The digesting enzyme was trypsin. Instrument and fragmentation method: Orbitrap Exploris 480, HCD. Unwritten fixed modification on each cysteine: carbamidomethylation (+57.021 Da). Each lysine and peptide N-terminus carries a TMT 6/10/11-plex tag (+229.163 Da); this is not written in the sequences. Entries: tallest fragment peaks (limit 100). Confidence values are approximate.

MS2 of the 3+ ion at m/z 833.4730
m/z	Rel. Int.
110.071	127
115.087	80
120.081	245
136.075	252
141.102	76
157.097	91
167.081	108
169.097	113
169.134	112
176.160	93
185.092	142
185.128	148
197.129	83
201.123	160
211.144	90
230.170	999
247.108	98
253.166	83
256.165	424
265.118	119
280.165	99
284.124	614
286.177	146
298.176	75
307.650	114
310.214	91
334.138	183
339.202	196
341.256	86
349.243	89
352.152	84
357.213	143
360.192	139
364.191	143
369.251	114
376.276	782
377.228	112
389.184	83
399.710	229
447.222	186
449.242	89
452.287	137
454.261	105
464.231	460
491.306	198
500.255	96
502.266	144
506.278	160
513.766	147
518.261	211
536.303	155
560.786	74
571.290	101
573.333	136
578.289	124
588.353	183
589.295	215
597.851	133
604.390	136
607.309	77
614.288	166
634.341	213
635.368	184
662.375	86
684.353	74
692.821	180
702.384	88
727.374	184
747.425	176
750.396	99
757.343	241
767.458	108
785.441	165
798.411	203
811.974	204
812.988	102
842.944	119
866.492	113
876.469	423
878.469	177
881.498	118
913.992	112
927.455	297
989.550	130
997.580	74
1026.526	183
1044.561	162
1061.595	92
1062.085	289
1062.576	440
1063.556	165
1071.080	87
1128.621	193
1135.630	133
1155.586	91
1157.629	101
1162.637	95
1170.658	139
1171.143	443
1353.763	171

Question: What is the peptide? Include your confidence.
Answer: FEQLELRPVLYNYLDK (near certain, 99%)

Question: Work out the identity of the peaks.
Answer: 376.28 (y1) | 491.31 (y2) | 604.39 (y3) | 767.46 (y4) | 881.50 (y5) | 1044.56 (y6) | 1157.63 (y7) | 1353.76 (y9) | 811.97 (y11++) | 1061.60 (y15++) | 506.28 (b2) | 634.34 (b3) | 747.43 (b4) | 876.47 (b5) | 989.55 (b6) | 573.33 (b7++) | 866.49 (b12++) | 1062.09 (b15++) | 1128.62 (b7-NH3) | 662.38 (b9-H2O++) | 349.24 (a1) | 310.21 (PVL internal) | 120.08 (Imm-F) | 136.08 (Imm-Y) | 230.17 (whole tag)